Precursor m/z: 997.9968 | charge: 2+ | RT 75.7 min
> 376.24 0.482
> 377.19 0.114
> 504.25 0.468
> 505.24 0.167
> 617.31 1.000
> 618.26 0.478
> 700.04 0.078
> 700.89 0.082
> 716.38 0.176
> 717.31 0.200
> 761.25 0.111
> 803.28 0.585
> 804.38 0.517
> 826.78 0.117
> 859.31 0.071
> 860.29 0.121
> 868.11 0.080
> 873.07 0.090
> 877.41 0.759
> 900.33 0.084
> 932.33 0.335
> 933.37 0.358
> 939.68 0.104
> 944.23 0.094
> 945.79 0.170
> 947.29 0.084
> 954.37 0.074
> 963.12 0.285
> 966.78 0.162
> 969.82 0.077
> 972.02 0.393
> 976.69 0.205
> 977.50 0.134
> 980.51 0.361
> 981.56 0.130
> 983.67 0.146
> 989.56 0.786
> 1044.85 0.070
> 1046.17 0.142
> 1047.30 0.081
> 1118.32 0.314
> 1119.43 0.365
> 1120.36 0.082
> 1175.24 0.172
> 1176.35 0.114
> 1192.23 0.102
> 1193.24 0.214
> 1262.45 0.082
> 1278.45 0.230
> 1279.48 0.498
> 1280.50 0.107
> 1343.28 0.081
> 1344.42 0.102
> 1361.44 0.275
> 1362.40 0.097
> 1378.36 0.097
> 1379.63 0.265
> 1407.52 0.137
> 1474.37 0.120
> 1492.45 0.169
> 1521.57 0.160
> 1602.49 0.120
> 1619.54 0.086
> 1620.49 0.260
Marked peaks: {"376.24": "y1 +K(tmt)", "504.25": "y2 +Q", "617.31": "y3 +L", "716.38": "y4 +V", "803.28": "y5 +S", "932.33": "y6 +E", "1118.32": "y7 +W", "1278.45": "y8 +C(cam)", "717.31": "b6", "877.41": "b7 +C(cam)", "1192.23": "b9 +WE", "1279.48": "b10 +S", "1378.36": "b11 +V", "1619.54": "b13 +LQ", "700.04": "b6-NH3", "859.31": "b7-H2O", "860.29": "b7-NH3", "1046.17": "b8-NH3", "1175.24": "b9-NH3", "1262.45": "b10-NH3", "1361.44": "b11-NH3", "1602.49": "b13-NH3", "377.19": "y1 iso1", "505.24": "y2 iso1", "618.26": "y3 iso1", "1047.30": "b8-NH3 iso1", "1176.35": "b9-NH3 iso1", "1280.50": "b10 iso1", "1362.40": "b11-NH3 iso1"}
Leading candidate: LETMNQC(cam)WESVLQK(tmt) (high)
Mods: carbamidomethylation on C7 and a TMT 6/10/11-plex tag on K14 | Chemical formula: C83[13C]4H140N21[15N]O27S2 | Theoretical neutral mass: 1993.9804 Da | Precursor mass error: -0.7 ppm | Share of listed intensity explained: 53% | Bond coverage: 8 of 13 | Protein match: Microtubule-actin cross-linking factor 1, isoforms 6/7 (Macf1, Q69ZZ9) | Position in protein: 2225-2238 | Measured neutral mass: 1993.979 Da | Stretches of unproven order: L1-Q6

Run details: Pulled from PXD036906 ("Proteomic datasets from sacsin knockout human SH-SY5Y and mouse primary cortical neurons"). The sample analysed here came from Mus musculus. Proteins were digested with trypsin. Method used for fragmentation: CID. Fragment masses are of low resolution, good to about 0.5 m/z.